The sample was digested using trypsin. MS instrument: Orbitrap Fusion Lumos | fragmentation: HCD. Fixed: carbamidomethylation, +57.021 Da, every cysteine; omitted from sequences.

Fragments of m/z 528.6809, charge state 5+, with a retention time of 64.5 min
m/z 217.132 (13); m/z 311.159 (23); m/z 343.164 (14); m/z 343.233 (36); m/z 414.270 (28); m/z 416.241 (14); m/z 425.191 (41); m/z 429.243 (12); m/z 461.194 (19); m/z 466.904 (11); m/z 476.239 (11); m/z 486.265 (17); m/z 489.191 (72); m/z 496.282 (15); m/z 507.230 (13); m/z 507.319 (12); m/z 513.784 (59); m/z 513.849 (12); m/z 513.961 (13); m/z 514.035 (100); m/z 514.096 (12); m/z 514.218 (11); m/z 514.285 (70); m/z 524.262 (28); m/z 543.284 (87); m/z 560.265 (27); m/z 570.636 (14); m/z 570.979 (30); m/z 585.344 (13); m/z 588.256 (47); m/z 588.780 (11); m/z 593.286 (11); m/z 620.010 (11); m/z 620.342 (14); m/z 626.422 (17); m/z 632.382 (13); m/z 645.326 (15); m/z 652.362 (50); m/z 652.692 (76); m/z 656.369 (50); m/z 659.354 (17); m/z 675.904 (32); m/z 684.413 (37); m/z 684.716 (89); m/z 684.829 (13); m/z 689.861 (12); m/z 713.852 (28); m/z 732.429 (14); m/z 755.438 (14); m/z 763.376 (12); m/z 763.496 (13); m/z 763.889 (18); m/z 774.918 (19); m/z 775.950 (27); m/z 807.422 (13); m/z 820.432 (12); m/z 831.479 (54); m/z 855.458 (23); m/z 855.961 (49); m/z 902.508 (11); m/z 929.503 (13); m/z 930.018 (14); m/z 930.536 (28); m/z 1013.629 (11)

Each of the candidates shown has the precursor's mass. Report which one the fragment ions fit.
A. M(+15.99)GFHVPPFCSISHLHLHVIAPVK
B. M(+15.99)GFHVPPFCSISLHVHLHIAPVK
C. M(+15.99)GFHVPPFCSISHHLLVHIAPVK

A; M(+15.99)GFHVPPFCSISHLHLHVIAPVK. Matched b and y ions: 18 for A, 16 for B and 15 for C.

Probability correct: 0.99
Annotation:
- 343.233: y_3+
- 414.270: y_4+
- 626.422: y_6+
- 763.496: y_7+
- 1013.629: y_9+
- 507.319: y_9++
- 632.382: y_11++
- 675.904: y_12++
- 775.950: y_14++
- 855.961: y_15++
- 570.979: y_15+++
- 929.503: y_16++
- 620.010: y_16+++
- 652.362: y_17+++
- 684.716: y_18+++
- 489.191: b_4+
- 588.256: b_5+
- 343.164: b_6++
- 425.191: b_4-CH4SO+
- 524.262: b_5-CH4SO+
- 461.194: a_4+
- 560.265: a_5+
- 620.342: y_16+++ isotope
- 652.692: y_17+++ isotope